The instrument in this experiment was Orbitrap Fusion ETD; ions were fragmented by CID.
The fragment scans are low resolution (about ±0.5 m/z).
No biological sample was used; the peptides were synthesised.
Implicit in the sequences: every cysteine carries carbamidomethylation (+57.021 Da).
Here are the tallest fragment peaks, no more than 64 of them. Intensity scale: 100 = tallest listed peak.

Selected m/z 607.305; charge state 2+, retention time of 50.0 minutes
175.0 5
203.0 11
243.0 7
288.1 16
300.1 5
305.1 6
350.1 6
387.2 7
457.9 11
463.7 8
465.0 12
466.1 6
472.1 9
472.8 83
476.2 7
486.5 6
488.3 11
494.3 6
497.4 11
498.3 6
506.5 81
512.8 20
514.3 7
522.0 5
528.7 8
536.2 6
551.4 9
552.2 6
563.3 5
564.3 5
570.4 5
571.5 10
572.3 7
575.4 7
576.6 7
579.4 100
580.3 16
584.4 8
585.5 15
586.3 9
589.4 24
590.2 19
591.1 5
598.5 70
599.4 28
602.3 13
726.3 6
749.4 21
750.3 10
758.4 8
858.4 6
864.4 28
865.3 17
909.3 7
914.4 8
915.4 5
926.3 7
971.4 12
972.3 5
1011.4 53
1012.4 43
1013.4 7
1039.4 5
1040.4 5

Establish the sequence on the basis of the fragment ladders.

Precursor m/z 607.305 at 2+ works out to 1212.595 Da neutral mass.

y series, read from the C-terminus, beginning at water plus a proton (19.018):
y2 288.1: +269.1 = a mass that would fit L/I + R
y3 387.2: +99.1 = V
y4 488.3: +101.1 = T
y5 602.3: +114.0 = N
y6 749.4: +147.1 = F
y7 864.4: +115.0 = D
y8 1011.4: +147.0 = F
MH+ exceeds the last y ion by 202.2, corresponding to a mass that would fit A + M, or D + S, or T + T

b series, read from the N-terminus, starting from a proton (1.007):
b2 203.0: +202.0 = a mass that would fit A + M, or D + S, or T + T
b3 350.1: +147.1 = F
b4 465.0: +114.9 = D
b6 726.3: +261.3 = a mass that would fit C(+57.02) + T, or F + N, or M(+15.99) + N
b8 926.3: +200.0 = a mass that would fit A + E, or L/I + S, or T + V
b9 1039.4: +113.1 = L/I
(MH+ - H2O) less the final b ion: 156.2 = R

Partial sequence: <202.0>FDFNTVLR. Read L as L or I.

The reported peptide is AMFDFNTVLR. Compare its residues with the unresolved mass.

AM weighs 202.078, for the gap of 202.0.
The peptide's calculated mass is 1212.596 Da.

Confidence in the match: 99%
Peak labels:
  203.0 b(2)
  288.1 y(2)
  350.1 b(3)
  387.2 y(3)
  465.0 b(4)
  488.3 y(4)
  497.4 y(8)-H2O²⁺
  506.5 y(8)²⁺
  584.4 y(5)-H2O
  598.5 parent-H2O²⁺
  602.3 y(5)
  726.3 b(6)
  749.4 y(6)
  750.3 y(6) iso1
  864.4 y(7)
  865.3 y(7) iso1
  909.3 b(8)-NH3
  926.3 b(8)
  1011.4 y(8)
  1012.4 y(8) iso1
  1039.4 b(9)